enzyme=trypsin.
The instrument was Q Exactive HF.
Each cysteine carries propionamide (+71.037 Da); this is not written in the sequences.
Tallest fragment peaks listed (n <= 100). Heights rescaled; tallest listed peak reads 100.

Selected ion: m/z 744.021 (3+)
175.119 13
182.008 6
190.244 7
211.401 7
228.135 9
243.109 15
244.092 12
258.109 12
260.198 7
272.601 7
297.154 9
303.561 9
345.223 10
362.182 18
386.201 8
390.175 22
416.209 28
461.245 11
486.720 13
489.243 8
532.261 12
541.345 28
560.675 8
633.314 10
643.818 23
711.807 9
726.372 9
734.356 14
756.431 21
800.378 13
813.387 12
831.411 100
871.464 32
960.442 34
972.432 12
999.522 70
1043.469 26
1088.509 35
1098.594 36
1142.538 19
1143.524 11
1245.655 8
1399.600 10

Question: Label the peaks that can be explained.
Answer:
* 175.119 = y1
* 532.261 = y4
* 633.314 = y5
* 734.356 = y6
* 831.411 = y7
* 416.209 = y7^2
* 960.442 = y8
* 1088.509 = y9
* 386.201 = b4
* 800.378 = b10
* 972.432 = b12
* 486.720 = b12^2
* 1043.469 = b13
* 1142.538 = b14
* 813.387 = y7-H2O
* 297.154 = b3-H2O
* 228.135 = VQ internal
* 244.092 = GDA internal
* 258.109 = QE internal

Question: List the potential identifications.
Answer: DKAASGGGGVGDAVQEPTTGNWR
How sure: 0.99